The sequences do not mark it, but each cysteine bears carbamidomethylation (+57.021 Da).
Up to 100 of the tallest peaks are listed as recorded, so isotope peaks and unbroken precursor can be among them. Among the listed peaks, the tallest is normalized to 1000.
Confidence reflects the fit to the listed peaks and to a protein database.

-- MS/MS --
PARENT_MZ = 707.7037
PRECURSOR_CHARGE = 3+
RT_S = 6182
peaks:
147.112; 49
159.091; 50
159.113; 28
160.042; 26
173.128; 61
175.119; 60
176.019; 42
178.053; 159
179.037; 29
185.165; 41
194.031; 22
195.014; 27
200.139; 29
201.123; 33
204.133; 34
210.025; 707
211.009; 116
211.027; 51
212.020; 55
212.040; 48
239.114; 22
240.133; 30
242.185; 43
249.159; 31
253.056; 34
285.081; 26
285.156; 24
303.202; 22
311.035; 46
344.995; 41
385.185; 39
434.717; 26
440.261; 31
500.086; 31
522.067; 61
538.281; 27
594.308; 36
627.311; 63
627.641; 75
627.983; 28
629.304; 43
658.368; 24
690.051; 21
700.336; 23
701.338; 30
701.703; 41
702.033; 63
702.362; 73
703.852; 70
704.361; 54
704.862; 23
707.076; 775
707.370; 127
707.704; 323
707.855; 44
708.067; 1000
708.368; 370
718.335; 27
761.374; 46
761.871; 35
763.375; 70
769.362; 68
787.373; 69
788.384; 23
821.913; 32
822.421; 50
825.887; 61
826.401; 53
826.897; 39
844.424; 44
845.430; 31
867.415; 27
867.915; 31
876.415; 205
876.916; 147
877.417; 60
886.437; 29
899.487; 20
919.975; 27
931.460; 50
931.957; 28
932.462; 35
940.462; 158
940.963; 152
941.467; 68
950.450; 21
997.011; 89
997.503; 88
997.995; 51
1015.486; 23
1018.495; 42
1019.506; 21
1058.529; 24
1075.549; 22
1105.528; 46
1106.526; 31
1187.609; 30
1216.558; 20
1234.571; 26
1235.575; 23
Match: KLKTEDSLMPEEEFLRR
Probability correct: 99%
Modifications: none; Elemental formula: C92H153N25O30S; Monoisotopic mass: 2120.0936 Da; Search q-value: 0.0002; Order not shown by the fragments: S7-M9, P10-E12, E13-R16
Peaks accounted for:
* 175.119 = y1
* 1075.549 = y8
* 538.281 = y8++
* 703.852 = y11++
* 761.374 = y12++
* 825.887 = y13++
* 876.415 = y14++
* 940.462 = y15++
* 627.311 = y15+++
* 997.011 = y16++
* 242.185 = b2
* 701.338 = b12++
* 1058.529 = y8-NH3
* 867.415 = y14-H2O++
* 867.915 = y14-NH3++
* 931.460 = y15-H2O++
* 701.703 = precursor-H2O+++
* 702.033 = precursor-NH3+++
* 707.704 = precursor+++
* 627.641 = y15+++ isotope
* 702.362 = precursor-NH3+++ isotope
* 761.871 = y12++ isotope
* 876.916 = y14++ isotope
* 877.417 = y14++ 2nd isotope
* 931.957 = y15-H2O++ isotope
* 932.462 = y15-H2O++ 2nd isotope
* 940.963 = y15++ isotope
* 941.467 = y15++ 2nd isotope

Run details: The study covers Homo sapiens and Mus musculus. Protein digestion was performed with trypsin. Instrument: Q Exactive.